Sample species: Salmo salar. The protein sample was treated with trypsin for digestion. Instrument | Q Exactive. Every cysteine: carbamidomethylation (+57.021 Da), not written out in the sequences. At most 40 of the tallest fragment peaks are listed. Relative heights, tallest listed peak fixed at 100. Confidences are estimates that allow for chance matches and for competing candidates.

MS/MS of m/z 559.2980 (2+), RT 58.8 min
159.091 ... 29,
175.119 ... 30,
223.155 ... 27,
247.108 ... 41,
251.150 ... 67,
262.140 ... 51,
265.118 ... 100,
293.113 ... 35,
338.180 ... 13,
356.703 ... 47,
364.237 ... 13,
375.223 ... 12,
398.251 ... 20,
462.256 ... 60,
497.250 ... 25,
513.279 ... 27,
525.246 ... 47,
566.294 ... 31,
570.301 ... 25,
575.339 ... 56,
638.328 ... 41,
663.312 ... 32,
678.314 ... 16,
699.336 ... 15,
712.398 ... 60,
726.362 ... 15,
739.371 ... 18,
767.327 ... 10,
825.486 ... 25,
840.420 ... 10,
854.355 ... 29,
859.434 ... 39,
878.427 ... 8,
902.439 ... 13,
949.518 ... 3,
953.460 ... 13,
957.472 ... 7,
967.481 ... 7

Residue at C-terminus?
K (lysine).

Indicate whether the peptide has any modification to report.
No, none.

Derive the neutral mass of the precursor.
The value is 1116.581 Da, the product of (m/z − 1.00728) and 2.

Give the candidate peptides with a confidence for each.
EYIHLSLDK
Match confidence: near certain

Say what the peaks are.
223.155 (internal IH-CO), 251.150 (internal IH), 262.140 (y2), 265.118 (a2), 293.113 (b2), 338.180 (internal HLS), 356.703 (y6++), 364.237 (internal IHL), 375.223 (y3), 462.256 (y4), 525.246 (b4-H2O), 575.339 (y5), 638.328 (b5-H2O), 712.398 (y6), 825.486 (y7)